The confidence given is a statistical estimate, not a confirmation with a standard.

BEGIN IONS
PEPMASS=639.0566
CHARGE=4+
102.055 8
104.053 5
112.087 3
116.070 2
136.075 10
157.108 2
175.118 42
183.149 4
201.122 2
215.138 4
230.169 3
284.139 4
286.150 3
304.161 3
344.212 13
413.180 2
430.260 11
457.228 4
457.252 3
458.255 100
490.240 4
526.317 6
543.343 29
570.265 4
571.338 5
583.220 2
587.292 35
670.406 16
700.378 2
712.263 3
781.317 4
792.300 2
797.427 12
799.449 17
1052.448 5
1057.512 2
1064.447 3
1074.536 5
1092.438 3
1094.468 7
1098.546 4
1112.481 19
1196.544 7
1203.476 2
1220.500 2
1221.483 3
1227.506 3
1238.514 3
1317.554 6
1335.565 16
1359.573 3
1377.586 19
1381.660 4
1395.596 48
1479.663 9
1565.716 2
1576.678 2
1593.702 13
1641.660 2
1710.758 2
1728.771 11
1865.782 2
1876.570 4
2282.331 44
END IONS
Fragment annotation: 175.12 -> y1, 304.16 -> y2, 490.24 -> y3, 587.29 -> y4, 700.38 -> y5, 797.43 -> y6, 1074.54 -> y8, 1227.51 -> y9, 1395.60 -> y11, 1641.66 -> y13, 344.21 -> b1, 458.26 -> b2, 571.34 -> b3, 670.41 -> b4, 799.45 -> b5, 1479.66 -> b11, 1593.70 -> b12, 157.11 -> y1-H2O, 286.15 -> y2-H2O, 570.27 -> y4-NH3, 1057.51 -> y8-NH3, 1377.59 -> y11-H2O, 1865.78 -> y15-H2O, 1576.68 -> b12-NH3, 430.26 -> a2, 543.34 -> a3, 1565.72 -> a12, 284.14 -> int PW, 413.18 -> int PWE, 102.06 -> Imm-E, 104.05 -> Imm-M, 112.09 -> Imm-R-NH3, 136.08 -> Imm-Y, 230.17 -> tag ion
Top candidate: (+229.16)-NNIVEIMDPADNYPLPWER, carrying a potassium ion in place of a proton (+37.956 Da) at an undetermined site, strong
Protein: Protein DD3-3 (NEMVEDRAFT_v1g237252, A7SGR6)
Species: Nematostella vectensis
Neutral mass: 2552.197 Da

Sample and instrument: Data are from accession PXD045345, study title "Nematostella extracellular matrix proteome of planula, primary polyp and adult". Sample: Nematostella vectensis. The study defines the extracellular matrix proteome (matrisome) of the sea anemone Nematostella vectensis and how it changes across life stages. Decellularized mesoglea from planula larvae (3 dpf), primary polyps (10 dpf) and adults was analysed in biological triplicates by TMT9plex quantitative proteomics with high pH fractionation. Digested with trypsin. Mass spectrometer used: Q Exactive.